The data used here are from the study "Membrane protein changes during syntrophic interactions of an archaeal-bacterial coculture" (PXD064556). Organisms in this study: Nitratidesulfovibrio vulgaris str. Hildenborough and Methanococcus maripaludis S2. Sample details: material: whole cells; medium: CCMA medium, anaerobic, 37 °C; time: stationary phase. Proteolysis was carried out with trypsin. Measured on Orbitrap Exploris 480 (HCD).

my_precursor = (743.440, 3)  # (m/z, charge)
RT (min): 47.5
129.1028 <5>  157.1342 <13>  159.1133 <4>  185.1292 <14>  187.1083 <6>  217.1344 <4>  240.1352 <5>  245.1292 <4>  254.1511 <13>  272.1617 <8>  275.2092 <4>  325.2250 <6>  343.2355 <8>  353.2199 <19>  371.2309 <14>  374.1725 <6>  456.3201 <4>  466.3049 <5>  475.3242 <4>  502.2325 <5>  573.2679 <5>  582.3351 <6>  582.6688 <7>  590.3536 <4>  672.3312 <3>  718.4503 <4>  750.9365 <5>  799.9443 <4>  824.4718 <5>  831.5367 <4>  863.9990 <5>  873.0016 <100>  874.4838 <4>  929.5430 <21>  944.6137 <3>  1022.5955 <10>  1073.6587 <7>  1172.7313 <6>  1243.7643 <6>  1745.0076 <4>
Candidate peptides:
1) LASVIPFEQAVELLKDSIKK (high)
Molecular formula: C103H174N24O30 | Calculated monoisotopic mass: 2227.2828 Da | Bond coverage: 15 of 19 | Protein: Pyruvate:ferredoxin oxidoreductase (poR, Q726T1) | Neutral mass: 2227.298 Da
Peak labels:
ion	m/z
y_1-H2O	129.1028
a_2	157.1342
int SV-CO	159.1133
b_2	185.1292
int SV	187.1083
int PF-CO	217.1344
int PF	245.1292
b_3-H2O	254.1511
b_3	272.1617
y_2	275.2092
a_4	343.2355
b_4-H2O	353.2199
b_4	371.2309
int PFE	374.1725
b_5-H2O	466.3049
y_4	475.3242
int PFEQ	502.2325
int PFEQA	573.2679
y_5	590.3536
y_6	718.4503
y_13 2+	750.9365
y_14 2+	824.4718
y_7	831.5367
y_15-H2O 2+	863.9990
y_15 2+	873.0016
y_16 2+	929.5430
y_8	944.6137
y_18 2+	1022.5955
y_9	1073.6587
y_10	1172.7313
y_11	1243.7643
y_15	1745.0076